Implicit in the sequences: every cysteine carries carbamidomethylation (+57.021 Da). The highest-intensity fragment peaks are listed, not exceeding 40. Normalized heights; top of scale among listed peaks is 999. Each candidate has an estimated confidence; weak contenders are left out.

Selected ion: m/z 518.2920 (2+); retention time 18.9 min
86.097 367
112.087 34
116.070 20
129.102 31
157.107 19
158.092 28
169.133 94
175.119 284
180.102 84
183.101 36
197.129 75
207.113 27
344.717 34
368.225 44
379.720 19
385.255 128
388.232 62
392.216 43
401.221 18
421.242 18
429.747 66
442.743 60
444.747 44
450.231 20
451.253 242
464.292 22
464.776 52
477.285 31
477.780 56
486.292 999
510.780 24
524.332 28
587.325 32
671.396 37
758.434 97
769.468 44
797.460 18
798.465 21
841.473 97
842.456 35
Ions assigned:
175.119: y1 +R
385.255: y3 +PI
344.717: y5 2+ +FR
388.232: y6 2+ +S
157.107: y1-H2O
158.092: y1-NH3
368.225: y3-NH3
524.332: y4-NH3
671.396: y5-NH3
758.434: y6-NH3
379.720: y6-NH3 2+
197.129: b2-CH4SO
486.292: precursor-CH4SO 2+
86.097: L/I immonium
112.087: R-NH3 immonium
Best match: LM(+15.99)SFRPIR (confidence 0.99)
Modified residues: oxidation on M2
Chemical formula: C46H78N14O11S
Calculated monoisotopic mass: 1034.5695 Da
Precursor mass error: -0.1 ppm
Intensity explained: 65%
Backbone bonds with an ion: 4 of 7
Protein match: Beta-crystallin B1 (Crybb1, Q9WVJ5)
Stretches of unproven order: L1-M2, F4-R5, P6-I7

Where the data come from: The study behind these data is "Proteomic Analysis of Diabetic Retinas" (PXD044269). The sample was sourced from Mus musculus. The sample: strain: C57BL/6J; material: retina; extract: global proteome (no glycan enrichment). enzyme=trypsin. Instrument = LTQ Orbitrap Velos.